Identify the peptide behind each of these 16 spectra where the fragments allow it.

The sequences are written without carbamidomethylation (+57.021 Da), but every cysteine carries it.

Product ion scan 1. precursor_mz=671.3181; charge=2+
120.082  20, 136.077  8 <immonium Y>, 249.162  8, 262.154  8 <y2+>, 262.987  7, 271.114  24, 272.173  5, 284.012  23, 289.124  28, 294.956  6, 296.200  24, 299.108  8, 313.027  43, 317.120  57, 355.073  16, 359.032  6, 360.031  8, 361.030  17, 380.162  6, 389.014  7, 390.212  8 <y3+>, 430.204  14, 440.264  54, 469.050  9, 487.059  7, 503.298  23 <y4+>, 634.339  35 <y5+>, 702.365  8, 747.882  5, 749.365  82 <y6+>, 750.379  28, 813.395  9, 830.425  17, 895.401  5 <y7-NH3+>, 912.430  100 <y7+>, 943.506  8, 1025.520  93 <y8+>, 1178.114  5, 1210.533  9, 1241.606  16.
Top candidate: (carb)-LCLYDMIQSR
Probability: 90%
Other contenders: n/a
Elemental formula: C56H92N16O18S2; Explained intensity: 42%; Species: Homo sapiens

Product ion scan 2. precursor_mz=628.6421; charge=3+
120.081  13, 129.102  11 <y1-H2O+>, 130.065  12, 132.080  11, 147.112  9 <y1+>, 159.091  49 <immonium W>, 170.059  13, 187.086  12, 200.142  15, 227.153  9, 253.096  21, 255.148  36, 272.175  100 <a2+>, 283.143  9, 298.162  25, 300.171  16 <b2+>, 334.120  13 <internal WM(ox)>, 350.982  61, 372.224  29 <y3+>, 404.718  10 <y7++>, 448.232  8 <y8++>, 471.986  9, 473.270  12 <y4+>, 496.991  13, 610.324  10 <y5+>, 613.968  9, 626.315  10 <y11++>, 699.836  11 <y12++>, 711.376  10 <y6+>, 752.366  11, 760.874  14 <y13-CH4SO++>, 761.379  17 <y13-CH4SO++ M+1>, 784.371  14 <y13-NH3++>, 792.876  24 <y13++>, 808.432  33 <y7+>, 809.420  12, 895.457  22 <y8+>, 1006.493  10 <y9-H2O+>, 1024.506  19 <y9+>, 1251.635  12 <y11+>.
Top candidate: WIWM(ox)NLESPTHTPQK
Probability: 99%
Other contenders: n/a
Elemental formula: C86H126N22O24S; Explained intensity: 61%; Species: Homo sapiens

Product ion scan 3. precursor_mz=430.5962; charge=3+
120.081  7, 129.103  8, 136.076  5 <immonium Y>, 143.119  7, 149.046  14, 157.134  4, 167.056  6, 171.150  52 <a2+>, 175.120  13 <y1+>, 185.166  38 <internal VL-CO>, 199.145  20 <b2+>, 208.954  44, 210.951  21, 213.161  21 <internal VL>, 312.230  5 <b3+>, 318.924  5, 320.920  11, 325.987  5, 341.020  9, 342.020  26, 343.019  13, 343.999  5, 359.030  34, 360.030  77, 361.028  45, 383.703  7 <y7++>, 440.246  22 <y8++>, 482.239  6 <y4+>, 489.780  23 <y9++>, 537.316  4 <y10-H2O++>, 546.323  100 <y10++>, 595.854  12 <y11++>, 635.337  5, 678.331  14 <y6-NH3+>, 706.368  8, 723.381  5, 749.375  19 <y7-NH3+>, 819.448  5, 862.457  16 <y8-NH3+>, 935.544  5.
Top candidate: VVLVLAGRYSGR
Probability: 99%
Other contenders: n/a
Elemental formula: C58H100N18O15; Explained intensity: 51%; Species: Homo sapiens

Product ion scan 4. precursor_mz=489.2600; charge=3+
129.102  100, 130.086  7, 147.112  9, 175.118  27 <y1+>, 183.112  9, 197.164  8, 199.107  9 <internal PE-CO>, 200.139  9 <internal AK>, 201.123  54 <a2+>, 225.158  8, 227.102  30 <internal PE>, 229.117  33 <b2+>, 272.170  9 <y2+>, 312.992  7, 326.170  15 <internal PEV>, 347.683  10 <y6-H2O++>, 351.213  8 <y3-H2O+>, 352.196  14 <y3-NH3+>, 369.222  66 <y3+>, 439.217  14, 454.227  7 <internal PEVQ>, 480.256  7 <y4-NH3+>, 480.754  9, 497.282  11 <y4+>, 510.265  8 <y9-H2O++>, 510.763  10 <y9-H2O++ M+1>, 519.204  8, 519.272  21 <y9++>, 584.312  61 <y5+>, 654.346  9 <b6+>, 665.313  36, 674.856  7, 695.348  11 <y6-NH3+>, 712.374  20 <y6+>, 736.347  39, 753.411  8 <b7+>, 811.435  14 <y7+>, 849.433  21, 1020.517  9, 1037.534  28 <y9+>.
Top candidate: VEAKPEVQSQPPR with an M+1 precursor
Probability: 90%
Other contenders: n/a
Elemental formula: C63H105N19O21; Explained intensity: 63%; Species: Homo sapiens

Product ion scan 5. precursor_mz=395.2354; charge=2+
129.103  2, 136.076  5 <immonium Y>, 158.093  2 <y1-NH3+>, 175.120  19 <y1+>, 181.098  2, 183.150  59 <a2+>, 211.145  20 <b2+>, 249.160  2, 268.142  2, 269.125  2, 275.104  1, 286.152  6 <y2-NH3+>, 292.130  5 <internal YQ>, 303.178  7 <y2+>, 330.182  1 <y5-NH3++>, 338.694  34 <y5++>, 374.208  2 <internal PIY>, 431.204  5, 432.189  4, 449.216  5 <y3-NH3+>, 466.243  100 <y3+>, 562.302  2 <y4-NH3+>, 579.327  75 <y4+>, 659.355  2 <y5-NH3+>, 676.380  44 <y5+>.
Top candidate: LPIYQR
Probability: 99%
Other contenders: n/a
Elemental formula: C37H60N10O9; Explained intensity: 95%; Species: Homo sapiens

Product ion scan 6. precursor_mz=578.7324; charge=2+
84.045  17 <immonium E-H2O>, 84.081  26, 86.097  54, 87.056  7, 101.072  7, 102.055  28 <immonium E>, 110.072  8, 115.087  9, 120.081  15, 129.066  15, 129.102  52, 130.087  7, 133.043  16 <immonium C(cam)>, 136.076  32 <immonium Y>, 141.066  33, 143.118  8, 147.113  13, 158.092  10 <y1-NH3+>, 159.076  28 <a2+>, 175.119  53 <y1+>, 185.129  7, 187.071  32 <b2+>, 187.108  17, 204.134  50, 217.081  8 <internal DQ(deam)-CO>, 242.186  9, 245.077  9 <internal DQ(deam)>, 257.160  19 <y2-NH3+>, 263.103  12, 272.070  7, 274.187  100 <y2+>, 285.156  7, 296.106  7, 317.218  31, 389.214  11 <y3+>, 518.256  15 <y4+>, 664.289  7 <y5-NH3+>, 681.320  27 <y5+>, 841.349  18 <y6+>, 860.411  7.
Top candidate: ADQ(deam)CYEDVR
Probability: 98%
Other contenders: n/a
Elemental formula: C46H69N13O20S; Explained intensity: 51%; Species: Homo sapiens

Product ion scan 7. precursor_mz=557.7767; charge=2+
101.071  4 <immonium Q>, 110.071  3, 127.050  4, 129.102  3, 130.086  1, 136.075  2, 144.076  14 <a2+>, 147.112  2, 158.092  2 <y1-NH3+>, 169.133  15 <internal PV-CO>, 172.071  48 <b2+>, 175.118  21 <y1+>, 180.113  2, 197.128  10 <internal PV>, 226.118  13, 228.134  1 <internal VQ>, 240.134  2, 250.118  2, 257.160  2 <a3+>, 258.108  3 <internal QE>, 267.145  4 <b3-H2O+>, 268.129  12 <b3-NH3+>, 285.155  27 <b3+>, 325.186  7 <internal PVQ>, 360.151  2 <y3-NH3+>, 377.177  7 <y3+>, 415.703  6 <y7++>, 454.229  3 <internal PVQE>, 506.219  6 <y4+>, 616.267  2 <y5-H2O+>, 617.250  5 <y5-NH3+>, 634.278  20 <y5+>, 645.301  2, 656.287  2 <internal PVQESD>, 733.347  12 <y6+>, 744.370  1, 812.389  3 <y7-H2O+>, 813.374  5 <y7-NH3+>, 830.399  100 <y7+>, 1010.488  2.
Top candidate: NGLPVQESDR
Probability: 99%
Other contenders: n/a
Elemental formula: C45H75N15O18; Explained intensity: 90%; Species: Homo sapiens

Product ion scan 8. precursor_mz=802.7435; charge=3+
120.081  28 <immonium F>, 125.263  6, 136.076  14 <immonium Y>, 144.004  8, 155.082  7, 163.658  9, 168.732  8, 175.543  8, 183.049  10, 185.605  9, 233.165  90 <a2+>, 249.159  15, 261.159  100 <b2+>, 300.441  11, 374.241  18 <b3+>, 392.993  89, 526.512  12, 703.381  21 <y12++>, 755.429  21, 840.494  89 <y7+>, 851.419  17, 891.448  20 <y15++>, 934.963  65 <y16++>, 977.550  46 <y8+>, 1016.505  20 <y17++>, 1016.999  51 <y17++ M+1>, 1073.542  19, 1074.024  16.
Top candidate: LFLYSFNDNNSIHPLVEVQR with an M+1 precursor
Probability: 90%
Other contenders: n/a
Elemental formula: C110H165N29O32; Explained intensity: 68%; Species: Homo sapiens

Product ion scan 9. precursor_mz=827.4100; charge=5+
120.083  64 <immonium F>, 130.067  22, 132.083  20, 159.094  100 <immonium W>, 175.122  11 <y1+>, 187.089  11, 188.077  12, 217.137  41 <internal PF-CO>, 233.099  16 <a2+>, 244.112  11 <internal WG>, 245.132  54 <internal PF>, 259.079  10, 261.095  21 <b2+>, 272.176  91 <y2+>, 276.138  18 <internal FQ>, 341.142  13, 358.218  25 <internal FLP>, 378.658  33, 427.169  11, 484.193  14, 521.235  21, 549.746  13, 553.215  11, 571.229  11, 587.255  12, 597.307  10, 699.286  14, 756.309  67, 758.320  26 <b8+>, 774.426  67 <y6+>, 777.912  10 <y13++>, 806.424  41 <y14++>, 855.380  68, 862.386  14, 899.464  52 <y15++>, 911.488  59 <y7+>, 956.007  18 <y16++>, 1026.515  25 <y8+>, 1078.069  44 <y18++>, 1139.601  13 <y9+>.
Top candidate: MEPAGSQGVWGLDDFQFLPFIWGSSQLIDHPYLEPR
Probability: 90%
Other contenders: n/a
Elemental formula: C193H274N46O54S; Explained intensity: 68%; Species: Homo sapiens

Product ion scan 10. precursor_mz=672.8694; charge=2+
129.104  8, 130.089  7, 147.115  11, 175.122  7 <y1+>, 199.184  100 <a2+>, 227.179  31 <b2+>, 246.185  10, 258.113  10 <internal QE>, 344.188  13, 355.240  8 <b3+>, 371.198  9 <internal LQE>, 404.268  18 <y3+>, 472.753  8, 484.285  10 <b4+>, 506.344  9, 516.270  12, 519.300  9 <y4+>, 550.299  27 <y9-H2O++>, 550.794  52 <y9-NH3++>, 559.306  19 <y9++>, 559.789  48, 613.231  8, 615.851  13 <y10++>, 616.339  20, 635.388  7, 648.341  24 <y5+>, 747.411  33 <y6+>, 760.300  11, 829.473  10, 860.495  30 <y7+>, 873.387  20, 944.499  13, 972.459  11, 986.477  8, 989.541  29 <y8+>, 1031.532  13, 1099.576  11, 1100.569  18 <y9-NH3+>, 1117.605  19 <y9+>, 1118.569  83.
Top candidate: LLQELVEDKTR with an M+1 precursor
Probability: 90%
Other contenders: n/a
Elemental formula: C58H102N16O20; Explained intensity: 58%; Species: Homo sapiens

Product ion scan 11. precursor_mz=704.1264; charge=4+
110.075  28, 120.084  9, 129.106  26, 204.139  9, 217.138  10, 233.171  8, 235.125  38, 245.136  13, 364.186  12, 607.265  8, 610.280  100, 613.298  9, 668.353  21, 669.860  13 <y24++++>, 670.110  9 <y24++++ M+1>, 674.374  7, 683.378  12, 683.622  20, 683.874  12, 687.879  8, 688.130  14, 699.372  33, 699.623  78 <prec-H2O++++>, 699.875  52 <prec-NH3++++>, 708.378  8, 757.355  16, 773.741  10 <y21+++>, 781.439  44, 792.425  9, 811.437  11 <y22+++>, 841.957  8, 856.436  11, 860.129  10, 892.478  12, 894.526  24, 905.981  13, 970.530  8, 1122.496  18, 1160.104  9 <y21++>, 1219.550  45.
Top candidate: HPFIEWARPPQPSGVEKAKAMPSPR
Probability: 50%
Other contenders: n/a

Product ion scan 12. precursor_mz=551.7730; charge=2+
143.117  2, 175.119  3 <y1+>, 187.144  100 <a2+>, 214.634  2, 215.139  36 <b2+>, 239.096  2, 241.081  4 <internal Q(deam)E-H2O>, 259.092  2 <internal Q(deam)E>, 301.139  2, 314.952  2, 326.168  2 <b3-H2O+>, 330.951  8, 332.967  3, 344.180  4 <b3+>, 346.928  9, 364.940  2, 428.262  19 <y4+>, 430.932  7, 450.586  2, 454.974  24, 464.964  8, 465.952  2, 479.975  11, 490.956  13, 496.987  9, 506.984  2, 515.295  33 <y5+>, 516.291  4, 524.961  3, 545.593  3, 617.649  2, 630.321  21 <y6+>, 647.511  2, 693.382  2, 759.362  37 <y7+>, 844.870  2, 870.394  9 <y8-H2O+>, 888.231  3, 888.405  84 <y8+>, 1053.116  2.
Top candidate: TLQ(deam)EDSPGVR
Probability: 99%
Other contenders: n/a
Elemental formula: C45H75N13O19; Explained intensity: 73%; Species: Homo sapiens

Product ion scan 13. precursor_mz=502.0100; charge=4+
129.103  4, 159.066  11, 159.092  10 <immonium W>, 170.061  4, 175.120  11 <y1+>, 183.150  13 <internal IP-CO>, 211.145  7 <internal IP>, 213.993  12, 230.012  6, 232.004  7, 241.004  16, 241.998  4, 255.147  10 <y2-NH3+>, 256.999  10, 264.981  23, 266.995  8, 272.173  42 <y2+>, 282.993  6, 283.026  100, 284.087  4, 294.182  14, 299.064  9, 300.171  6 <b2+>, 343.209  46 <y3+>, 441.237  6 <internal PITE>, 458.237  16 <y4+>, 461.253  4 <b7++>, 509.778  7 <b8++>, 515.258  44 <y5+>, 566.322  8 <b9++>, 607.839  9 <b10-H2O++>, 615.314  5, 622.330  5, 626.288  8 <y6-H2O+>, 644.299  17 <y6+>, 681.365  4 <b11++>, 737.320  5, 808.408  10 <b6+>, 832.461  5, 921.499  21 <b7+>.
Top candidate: WLEKNHIPITEQ(deam)GDAPR
Probability: 99%
Other contenders: n/a
Elemental formula: C89H137N25O28; Explained intensity: 53%; Species: Homo sapiens

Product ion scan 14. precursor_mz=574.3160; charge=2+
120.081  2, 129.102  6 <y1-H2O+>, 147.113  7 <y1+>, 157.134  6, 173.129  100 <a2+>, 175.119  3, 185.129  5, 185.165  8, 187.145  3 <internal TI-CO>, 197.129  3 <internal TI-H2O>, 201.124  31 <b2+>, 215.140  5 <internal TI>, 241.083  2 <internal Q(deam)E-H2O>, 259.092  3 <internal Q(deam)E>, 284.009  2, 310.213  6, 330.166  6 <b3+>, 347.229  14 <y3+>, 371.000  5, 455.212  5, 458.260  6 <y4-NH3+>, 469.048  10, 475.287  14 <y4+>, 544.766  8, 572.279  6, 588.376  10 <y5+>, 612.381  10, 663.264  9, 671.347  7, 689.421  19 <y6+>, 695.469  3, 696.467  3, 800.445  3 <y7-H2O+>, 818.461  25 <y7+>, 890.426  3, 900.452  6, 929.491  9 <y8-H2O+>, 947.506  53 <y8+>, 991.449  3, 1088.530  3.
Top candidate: SLQ(deam)ETIQSLK
Probability: 99%
Other contenders: n/a
Elemental formula: C49H86N12O19; Explained intensity: 73%; Species: Homo sapiens

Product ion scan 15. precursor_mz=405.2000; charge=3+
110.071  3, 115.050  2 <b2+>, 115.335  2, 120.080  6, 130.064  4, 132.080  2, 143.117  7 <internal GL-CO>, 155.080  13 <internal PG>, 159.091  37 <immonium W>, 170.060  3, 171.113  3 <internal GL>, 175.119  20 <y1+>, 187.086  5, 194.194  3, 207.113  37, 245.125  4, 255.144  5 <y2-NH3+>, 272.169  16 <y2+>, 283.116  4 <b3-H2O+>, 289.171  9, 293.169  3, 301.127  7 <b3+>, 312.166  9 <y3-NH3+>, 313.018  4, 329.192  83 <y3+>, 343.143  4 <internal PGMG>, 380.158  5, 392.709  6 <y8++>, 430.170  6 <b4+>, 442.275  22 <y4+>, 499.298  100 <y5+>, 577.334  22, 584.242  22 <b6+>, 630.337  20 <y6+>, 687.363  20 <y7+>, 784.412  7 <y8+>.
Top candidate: GGWEPGMGLGPR
Probability: 99%
Other contenders: n/a
Elemental formula: C53H80N16O15S; Explained intensity: 78%; Species: Homo sapiens

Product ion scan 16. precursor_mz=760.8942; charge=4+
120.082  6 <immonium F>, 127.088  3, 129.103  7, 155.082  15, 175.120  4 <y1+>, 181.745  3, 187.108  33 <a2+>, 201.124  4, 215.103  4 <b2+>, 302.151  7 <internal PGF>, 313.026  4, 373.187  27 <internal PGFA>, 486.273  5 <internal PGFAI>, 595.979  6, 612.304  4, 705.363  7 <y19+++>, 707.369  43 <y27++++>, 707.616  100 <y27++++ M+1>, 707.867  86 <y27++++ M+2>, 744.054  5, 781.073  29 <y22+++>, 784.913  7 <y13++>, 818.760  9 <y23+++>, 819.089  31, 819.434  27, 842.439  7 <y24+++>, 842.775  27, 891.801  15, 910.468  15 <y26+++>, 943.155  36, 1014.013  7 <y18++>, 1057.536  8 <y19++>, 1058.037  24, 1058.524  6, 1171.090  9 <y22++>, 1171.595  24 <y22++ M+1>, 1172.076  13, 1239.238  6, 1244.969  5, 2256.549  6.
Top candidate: DVPGFAIGGLSGGESKSQFWRMVALSTSR
Probability: 90%
Other contenders: n/a
Elemental formula: C134H210N38O41S; Explained intensity: 64%; Species: Homo sapiens

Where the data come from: Species of origin: Homo sapiens. Digestion protease: trypsin. How were the ions fragmented? By HCD.